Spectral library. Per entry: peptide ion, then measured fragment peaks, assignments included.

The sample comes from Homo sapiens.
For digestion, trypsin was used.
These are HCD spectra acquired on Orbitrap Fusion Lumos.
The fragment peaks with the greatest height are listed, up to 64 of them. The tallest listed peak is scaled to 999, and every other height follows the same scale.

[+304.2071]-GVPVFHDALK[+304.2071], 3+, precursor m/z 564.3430
110.071	701	Imm-H
120.081	301	Imm-F
169.134	32	internal-VP-CO
178.404	61	?
178.410	193	?
197.128	26	internal-VP
230.170	81	?
233.180	38	?
253.093	238	internal-HD
257.140	46	internal-FH-CO
268.108	28	?
278.183	35	?
279.682	44	?
285.135	105	internal-FH
305.215	80	whole tag
306.120	33	?
324.130	64	internal-HDA
362.236	124	b(1)
388.288	30	?
399.246	40	?
400.162	129	internal-FHD
433.310	117	a(2)
444.268	216	y(5)++
451.321	502	y(1)
461.305	999	b(2)
463.767	59	?
471.199	28	internal-FHDA
471.281	54	b(6)++
471.782	62	b(6)++ iso1
492.801	45	?
517.802	46	y(6)++
518.303	50	y(6)++ iso1
528.794	366	b(7)++
543.327	242	?
555.359	26	?
558.358	41	b(3)
596.283	62	internal-PVFHD
615.863	65	y(8)++
616.364	113	?
625.363	28	?
629.431	170	a(4)
635.442	466	y(3)
657.426	721	b(4)
733.919	64	?
734.418	96	?
736.425	77	?
736.927	90	?
750.469	534	y(4)
765.445	51	?
765.943	80	?
767.949	67	?
768.450	92	?
776.499	135	a(5)
804.494	520	b(5)
887.527	177	y(5)
1034.596	44	y(6)
1035.597	44	y(6) iso1
1056.578	29	b(7)
1230.716	31	y(8)
1231.719	51	?
1317.726	26	?
1369.741	31	?
1380.772	29	?
1381.776	29	?
Estimated confidence: very strong

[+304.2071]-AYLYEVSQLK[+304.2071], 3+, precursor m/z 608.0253
110.071	54	?
120.081	43	?
136.076	462	Imm-Y
178.409	975	?
183.112	25	?
187.107	35	internal-VS
197.128	29	?
198.087	30	internal-SQ-H2O
216.098	122	internal-SQ
221.640	43	?
229.118	29	internal-EV
230.170	62	?
265.118	25	internal-YE-CO
280.129	24	?
293.113	171	internal-YE
298.139	27	?
305.214	41	whole tag
321.680	50	?
337.729	87	?
358.219	27	?
376.251	98	b(1)
381.738	37	y(4)-NH3++
388.288	46	?
395.198	46	?
395.699	47	?
408.235	91	?
418.299	39	?
442.274	45	?
450.317	62	?
451.320	930	y(1)
472.756	54	?
479.351	33	?
493.296	62	?
511.321	31	a(2)
539.315	327	b(2)
563.401	27	?
564.404	626	y(2)
624.405	39	a(3)
651.398	25	?
652.399	999	b(3)
674.451	33	y(3)-H2O
675.436	107	y(3)-NH3
692.462	114	y(3)
735.385	32	?
762.468	39	y(4)-NH3
771.468	27	?
779.495	246	y(4)
787.467	49	a(4)
814.461	27	?
815.463	544	b(4)
878.564	40	y(5)
916.510	66	a(5)
929.636	27	?
943.504	41	?
944.431	28	?
944.505	819	b(5)
1043.574	91	b(6)
1053.687	29	?
1054.678	42	?
1058.698	36	?
1059.701	44	?
1112.595	72	b(7)-H2O
1130.604	32	b(7)
1822.089	57	?
Estimated confidence: very strong